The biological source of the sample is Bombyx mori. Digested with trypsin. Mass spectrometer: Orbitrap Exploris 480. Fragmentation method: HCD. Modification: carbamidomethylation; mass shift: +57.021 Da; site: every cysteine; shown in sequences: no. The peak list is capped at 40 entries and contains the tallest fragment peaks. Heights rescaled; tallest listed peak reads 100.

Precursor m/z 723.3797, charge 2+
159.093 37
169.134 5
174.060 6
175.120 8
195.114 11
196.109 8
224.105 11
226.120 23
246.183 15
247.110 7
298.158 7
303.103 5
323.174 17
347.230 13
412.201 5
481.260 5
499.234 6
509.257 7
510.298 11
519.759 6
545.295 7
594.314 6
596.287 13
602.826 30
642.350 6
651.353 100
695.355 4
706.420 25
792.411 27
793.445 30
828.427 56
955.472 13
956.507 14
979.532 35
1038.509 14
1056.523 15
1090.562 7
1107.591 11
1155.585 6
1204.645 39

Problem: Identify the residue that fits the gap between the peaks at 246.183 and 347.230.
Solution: Taking the difference yields 101.047, in agreement with threonine (T), residue mass 101.048.

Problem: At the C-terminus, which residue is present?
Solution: It is lysine (K).

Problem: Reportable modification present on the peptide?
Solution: None.

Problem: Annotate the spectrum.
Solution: immonium W 159.093, int. PP 195.114, b3-18 224.105, int. PQ 226.120, y2 246.183, int. PPQ 323.174, y3 347.230, int. PQW 412.201, y8-18^2 481.260, int. PQWS 499.234, int. PPQW 509.257, y4 510.298, y9-18^2 545.295, y10-17^2 594.314, int. PPQWS 596.287, y10^2 602.826, y11-18^2 642.350, y11^2 651.353, int. PQWSPV 695.355, y6 706.420, y7 793.445, y8 979.532, y9-17 1090.562, y9 1107.591, y10 1204.645

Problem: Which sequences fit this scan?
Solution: GSPPQWSPVYTVK (99%)